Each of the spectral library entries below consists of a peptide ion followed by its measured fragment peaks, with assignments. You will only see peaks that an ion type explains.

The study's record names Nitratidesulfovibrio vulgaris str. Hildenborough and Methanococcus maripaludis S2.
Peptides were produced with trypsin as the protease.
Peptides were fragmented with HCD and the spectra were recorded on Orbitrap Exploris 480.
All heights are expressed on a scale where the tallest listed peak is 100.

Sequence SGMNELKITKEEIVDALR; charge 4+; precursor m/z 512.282
BEGIN PEAKS
104.053  37% (imm M)
117.066  31% (a2)
145.061  29% (b2)
161.075  9% (int GM-CO)
175.120  8% (y1)
189.070  5% (int GM)
230.152  5% (int TK)
244.095  14% (int NE)
246.092  8% (int MN)
288.204  7% (y2)
357.179  7% (int NEL)
359.241  36% (y3)
375.134  6% (int MNE)
432.155  5% (int GMNE)
472.285  8% (y12+++)
474.269  100% (y4)
519.188  5% (b5)
536.805  11% (y9++)
573.337  78% (y5)
587.332  12% (y10++)
591.008  29% (y15+++)
634.687  36% (y16+++)
643.871  19% (y11++)
653.694  55% (y17+++)
680.849  14% (b12++)
686.420  30% (y6)
707.918  24% (y12++)
764.464  21% (y13++)
815.466  25% (y7)
828.992  12% (y14++)
886.003  23% (y15++)
944.511  25% (y8)
1173.660  6% (y10)
END PEAKS
Probability correct: 99%

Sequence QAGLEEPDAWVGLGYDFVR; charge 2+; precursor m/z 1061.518
BEGIN PEAKS
143.119  8% (int GL-CO)
171.113  7% (int GL)
172.108  8% (a2)
175.119  13% (y1)
182.094  7% (b2-H2O)
200.104  20% (b2)
228.135  13% (int GLG)
243.135  7% (int LE)
257.126  19% (b3)
259.093  16% (int EE)
284.126  11% (int PDA)
300.157  9% (int GLE)
342.215  9% (a4)
352.199  9% (b4-H2O)
353.183  28% (b4-NH3)
356.147  12% (int EEP)
370.211  12% (b4)
371.195  7% (int AGLE)
421.258  22% (y3)
429.197  6% (int GLEE)
469.231  7% (int LEEP)
470.204  9% (int PDAW)
481.243  16% (b5-H2O)
482.228  22% (b5-NH3)
499.252  13% (b5)
536.287  7% (y4)
569.275  6% (int PDAWV)
610.286  18% (b6-H2O)
611.273  17% (b6-NH3)
628.297  15% (b6)
699.346  6% (y5)
747.873  6% (y13++)
748.377  7% (y13++ isotope)
756.371  38% (y6)
869.450  9% (y7)
926.478  77% (y8)
1025.547  45% (y9)
1052.526  28% (precursor-H2O++)
1053.018  55% (precursor-NH3++)
1211.622  30% (y10)
1282.664  25% (y11)
1397.699  7% (y12)
1494.746  95% (y13)
1495.745  100% (y13 isotope)
1623.785  16% (y14)
1624.790  20% (y14 isotope)
1752.843  11% (y15)
END PEAKS
Probability correct: 99%